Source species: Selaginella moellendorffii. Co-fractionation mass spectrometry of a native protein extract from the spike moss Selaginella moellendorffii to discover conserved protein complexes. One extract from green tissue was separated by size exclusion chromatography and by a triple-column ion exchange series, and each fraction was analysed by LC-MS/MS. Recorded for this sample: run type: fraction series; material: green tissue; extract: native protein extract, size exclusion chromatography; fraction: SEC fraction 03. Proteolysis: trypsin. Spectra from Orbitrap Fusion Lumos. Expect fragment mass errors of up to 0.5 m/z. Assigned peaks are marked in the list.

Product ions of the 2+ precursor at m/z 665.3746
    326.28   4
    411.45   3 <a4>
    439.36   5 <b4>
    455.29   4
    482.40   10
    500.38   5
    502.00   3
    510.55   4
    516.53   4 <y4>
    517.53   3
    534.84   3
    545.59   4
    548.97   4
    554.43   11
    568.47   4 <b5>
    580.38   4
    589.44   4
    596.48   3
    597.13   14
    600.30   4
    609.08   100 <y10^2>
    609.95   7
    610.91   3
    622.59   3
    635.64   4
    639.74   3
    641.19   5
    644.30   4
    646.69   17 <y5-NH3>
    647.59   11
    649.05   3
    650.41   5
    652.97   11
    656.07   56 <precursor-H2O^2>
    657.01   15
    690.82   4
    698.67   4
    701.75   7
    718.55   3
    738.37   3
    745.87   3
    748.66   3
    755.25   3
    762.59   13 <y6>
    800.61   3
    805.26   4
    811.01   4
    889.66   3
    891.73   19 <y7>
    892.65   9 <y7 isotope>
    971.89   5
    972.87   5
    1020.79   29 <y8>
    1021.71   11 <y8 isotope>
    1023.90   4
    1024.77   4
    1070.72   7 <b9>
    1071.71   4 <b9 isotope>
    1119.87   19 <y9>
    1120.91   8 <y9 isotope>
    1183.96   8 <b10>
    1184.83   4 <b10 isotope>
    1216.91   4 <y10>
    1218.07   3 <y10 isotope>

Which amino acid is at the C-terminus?
Lysine [K].

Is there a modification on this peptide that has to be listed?
No reportable modification.

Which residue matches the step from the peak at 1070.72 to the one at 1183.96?
The gap amounts to 113.24; the matching residue is leucine or isoleucine (L/I) at residue mass 113.08.

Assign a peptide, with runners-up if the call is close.
IPVEEVFQQLK
Match confidence: 99%

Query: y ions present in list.
y4, y6, y7, y8, y9 and y10.

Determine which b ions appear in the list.
b4, b5, b9 and b10.